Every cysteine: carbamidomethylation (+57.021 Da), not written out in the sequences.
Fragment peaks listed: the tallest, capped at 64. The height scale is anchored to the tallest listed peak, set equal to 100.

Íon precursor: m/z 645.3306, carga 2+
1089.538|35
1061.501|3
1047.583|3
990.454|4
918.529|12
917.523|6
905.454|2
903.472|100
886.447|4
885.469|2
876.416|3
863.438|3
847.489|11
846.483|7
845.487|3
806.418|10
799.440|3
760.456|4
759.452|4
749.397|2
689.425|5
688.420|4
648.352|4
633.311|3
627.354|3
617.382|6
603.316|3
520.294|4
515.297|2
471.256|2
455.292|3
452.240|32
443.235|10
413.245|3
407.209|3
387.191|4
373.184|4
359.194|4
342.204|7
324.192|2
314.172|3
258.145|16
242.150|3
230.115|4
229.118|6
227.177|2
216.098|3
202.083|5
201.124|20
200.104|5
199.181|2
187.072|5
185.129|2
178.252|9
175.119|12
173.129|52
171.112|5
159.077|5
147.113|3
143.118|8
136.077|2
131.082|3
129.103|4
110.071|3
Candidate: SIGEPGTQLTMR
Probability correct: 0.99
Competing matches: nothing close
Calculated mass: 1288.6445 Da
Precursor mass error: +1.6 ppm
Share of listed intensity explained: 68%
Backbone bonds with an ion: 9 of 11
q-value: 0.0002
Residues whose order the peaks leave open: S1-I2, T10-M11
Matched peaks:
131.08: int GT-CO
143.12: int IG-CO
159.08: int GT
171.11: int IG
173.13: a2
175.12: y1
187.07: int GE
201.12: b2
230.12: int TQ
242.15: int QL
258.15: b3
359.19: a4
387.19: b4
407.21: y3
443.24: y8-H2O²⁺
452.24: y8²⁺
520.29: y4
648.35: y5
749.40: y6
806.42: y7
885.47: y8-H2O
886.45: y8-NH3
903.47: y8
1089.54: y10

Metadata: Species of origin: Moorella thermoacetica ATCC 39073. Sample details: strain: ATCC 39073. The sample was digested using trypsin. Spectra were recorded on Orbitrap Fusion Lumos using HCD fragmentation.